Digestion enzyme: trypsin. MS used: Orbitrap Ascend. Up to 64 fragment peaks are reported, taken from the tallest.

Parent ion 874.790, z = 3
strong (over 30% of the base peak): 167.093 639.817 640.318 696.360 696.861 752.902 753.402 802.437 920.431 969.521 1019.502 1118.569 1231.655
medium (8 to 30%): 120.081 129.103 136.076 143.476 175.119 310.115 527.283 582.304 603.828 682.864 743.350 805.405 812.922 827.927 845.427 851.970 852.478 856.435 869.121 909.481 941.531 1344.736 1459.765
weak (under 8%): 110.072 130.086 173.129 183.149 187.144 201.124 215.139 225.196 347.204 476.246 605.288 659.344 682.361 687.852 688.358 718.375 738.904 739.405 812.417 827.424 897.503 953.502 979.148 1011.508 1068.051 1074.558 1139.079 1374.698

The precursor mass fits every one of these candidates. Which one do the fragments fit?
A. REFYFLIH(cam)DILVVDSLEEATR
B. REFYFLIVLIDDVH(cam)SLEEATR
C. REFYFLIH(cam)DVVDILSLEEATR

The answer is A, REFYFLIH(cam)DILVVDSLEEATR. Matched b and y ions: 23 for A, 11 for B and 15 for C.

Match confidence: fairly high
Ion assignments:
imm. H: 110.072
imm. F: 120.081
imm. Y: 136.076
int SL-28: 173.129
y1: 175.119
int SL: 201.124
int H(cam)D: 310.115
y3: 347.204
y4: 476.246
b8^2: 582.304
y5: 605.288
b9^2: 639.817
b9^2 isotope: 640.318
b10-17^2: 687.852
b10-17^2 isotope: 688.358
b10^2: 696.360
b10^2 isotope: 696.861
y6: 718.375
b5: 743.350
b11^2: 752.902
b11^2 isotope: 753.402
b12^2: 802.437
y7: 805.405
y14^2: 827.424
b13^2: 851.970
b13^2 isotope: 852.478
b6: 856.435
precursor-17^3: 869.121
b14^2: 909.481
y8: 920.431
a7: 941.531
b7: 969.521
y9: 1019.502
y10: 1118.569
y11: 1231.655
y12: 1344.736
y13: 1459.765